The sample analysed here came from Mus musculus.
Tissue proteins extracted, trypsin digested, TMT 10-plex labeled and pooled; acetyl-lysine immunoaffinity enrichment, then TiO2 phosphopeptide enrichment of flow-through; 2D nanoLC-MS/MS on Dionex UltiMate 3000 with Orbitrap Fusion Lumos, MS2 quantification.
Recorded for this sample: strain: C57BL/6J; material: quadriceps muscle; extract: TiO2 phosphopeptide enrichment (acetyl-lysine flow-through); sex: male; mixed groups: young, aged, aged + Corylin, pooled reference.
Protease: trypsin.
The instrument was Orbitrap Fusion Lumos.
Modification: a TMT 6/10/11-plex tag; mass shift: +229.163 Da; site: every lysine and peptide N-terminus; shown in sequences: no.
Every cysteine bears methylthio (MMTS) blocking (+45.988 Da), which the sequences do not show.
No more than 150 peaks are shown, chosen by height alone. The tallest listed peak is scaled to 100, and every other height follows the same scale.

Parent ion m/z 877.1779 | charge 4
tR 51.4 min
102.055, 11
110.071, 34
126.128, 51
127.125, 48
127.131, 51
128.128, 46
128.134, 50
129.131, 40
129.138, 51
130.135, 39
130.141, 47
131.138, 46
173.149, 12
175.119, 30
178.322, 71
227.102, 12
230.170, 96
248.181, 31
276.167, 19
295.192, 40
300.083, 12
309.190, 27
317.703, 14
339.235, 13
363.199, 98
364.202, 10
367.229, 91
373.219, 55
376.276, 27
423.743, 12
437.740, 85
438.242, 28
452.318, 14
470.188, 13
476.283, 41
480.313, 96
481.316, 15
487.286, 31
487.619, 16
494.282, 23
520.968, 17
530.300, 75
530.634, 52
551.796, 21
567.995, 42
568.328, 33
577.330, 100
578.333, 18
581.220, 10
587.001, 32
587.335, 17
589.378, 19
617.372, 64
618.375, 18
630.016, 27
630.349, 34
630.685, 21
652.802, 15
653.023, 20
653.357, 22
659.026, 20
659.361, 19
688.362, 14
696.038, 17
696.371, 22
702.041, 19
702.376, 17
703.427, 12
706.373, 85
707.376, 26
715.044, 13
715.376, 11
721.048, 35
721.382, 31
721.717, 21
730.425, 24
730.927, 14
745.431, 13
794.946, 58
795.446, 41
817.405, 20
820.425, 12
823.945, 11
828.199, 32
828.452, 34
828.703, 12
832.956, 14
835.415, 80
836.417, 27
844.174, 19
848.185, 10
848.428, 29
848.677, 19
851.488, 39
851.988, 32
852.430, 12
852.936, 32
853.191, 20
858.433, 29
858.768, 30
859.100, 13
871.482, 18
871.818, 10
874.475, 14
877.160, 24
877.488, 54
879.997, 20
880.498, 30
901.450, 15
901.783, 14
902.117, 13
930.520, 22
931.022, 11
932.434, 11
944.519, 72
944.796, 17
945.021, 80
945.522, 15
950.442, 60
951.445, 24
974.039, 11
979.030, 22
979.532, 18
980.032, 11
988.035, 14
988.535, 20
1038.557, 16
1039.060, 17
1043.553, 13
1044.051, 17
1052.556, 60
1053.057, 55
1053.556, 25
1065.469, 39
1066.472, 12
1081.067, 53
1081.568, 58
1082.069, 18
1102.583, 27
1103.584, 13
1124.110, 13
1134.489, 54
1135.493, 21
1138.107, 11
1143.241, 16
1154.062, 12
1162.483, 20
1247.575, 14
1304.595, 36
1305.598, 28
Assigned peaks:
mz,ion
102.055,immonium E
110.071,immonium H
126.128,reporter
127.125,reporter
127.131,reporter
128.128,reporter
128.134,reporter
129.131,reporter
129.138,reporter
130.135,reporter
130.141,reporter
131.138,reporter
175.119,y1+
230.170,intact tag
276.167,y2+
309.190,b3++
339.235,a1+
363.199,y3+
364.202,y3+ iso1
367.229,b1+
373.219,b4++
437.740,b5++
438.242,b5++ iso1
452.318,a2+
476.283,y4+
480.313,b2+
481.316,b2+ iso1
487.286,b8+++
487.619,b8+++ iso1
494.282,b6++
530.300,b9+++
530.634,b9+++ iso1
551.796,b7++
567.995,b10+++
568.328,b10+++ iso1
577.330,y5+
578.333,y5+ iso1
587.001,b11+++
587.335,b11+++ iso1
589.378,a3+
617.372,b3+
618.375,b3+ iso1
630.016,b12+++
630.349,b12+++ iso1
630.685,b12+++ iso2
652.802,y12-H3PO4++
659.026,b13+++
659.361,b13+++ iso1
688.362,y6-H2O+
702.041,b14+++
702.376,b14+++ iso1
706.373,y6+
707.376,y6+ iso1
721.048,b15+++
721.382,b15+++ iso1
721.717,b15+++ iso2
730.425,b8++
730.927,b8++ iso1
745.431,b4+
794.946,b9++
795.446,b9++ iso1
817.405,y7-H2O+
835.415,y7+
836.417,y7+ iso1
851.488,b10++
851.988,b10++ iso1
871.482,b11-NH3++
874.475,b5+
879.997,b11++
880.498,b11++ iso1
932.434,y8-H2O+
944.519,b12++
945.021,b12++ iso1
945.522,b12++ iso2
950.442,y8+
951.445,y8+ iso1
979.030,b13-H2O++
979.532,b13-H2O++ iso1
980.032,b13-H2O++ iso2
988.035,b13++
988.535,b13++ iso1
1043.553,b14-H2O++
1044.051,b14-H2O++ iso1
1052.556,b14++
1053.057,b14++ iso1
1053.556,b14++ iso2
1065.469,y9+
1066.472,y9+ iso1
1081.067,b15++
1081.568,b15++ iso1
1082.069,b15++ iso2
1102.583,b7+
1103.584,b7+ iso1
1134.489,y10-H3PO4+
1135.493,y10-H3PO4+ iso1
1247.575,y11-H3PO4+
1304.595,y12-H3PO4+
1305.598,y12-H3PO4+ iso1
Proposed peptide: HIHQELDKELGESEGLS(ph)DDEETISTR, probability 0.99
Explained intensity: 77%
Cleavages seen: 24 of 25
Source protein: Isoform Mu7 of Ankyrin-1 (Ank1, Q02357-7)
Location: 39-64
Species: Mus musculus
Stretches of unproven order: L16-S17